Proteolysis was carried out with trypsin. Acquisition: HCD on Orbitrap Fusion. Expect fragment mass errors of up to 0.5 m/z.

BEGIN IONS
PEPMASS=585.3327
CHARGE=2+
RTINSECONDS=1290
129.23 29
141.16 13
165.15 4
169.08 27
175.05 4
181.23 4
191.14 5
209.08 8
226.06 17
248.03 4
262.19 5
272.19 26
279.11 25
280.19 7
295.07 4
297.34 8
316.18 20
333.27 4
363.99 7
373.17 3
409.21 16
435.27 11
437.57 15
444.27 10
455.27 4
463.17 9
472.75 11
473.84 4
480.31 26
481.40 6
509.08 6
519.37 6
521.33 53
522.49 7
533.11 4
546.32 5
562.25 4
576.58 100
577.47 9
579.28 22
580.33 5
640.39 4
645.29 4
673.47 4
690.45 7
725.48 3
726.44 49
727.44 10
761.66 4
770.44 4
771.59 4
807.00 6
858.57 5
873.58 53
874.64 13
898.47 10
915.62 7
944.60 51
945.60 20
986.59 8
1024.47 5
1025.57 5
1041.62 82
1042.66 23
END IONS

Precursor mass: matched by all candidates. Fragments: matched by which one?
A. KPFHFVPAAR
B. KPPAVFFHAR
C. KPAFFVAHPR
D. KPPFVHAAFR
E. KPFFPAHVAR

(C)
Number of matched b and y ions: 8 for A, 8 for B, 19 for C, 6 for D and 8 for E.

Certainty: 99%
Identified fragments: 175.05 -> y(1), 272.19 -> y(2), 409.21 -> y(3), 480.31 -> y(4), 579.28 -> y(5), 726.44 -> y(6), 873.58 -> y(7), 437.57 -> y(7)++, 944.60 -> y(8), 472.75 -> y(8)++, 1041.62 -> y(9), 521.33 -> y(9)++, 226.06 -> b(2), 297.34 -> b(3), 444.27 -> b(4), 690.45 -> b(6), 898.47 -> b(8), 463.17 -> y(4)-NH3, 562.25 -> y(5)-NH3, 1024.47 -> y(9)-NH3, 209.08 -> b(2)-NH3, 279.11 -> b(3)-H2O, 673.47 -> b(6)-NH3, 576.58 -> parent-H2O++, 481.40 -> y(4) isotope, 580.33 -> y(5) isotope, 727.44 -> y(6) isotope, 874.64 -> y(7) isotope, 945.60 -> y(8) isotope, 1042.66 -> y(9) isotope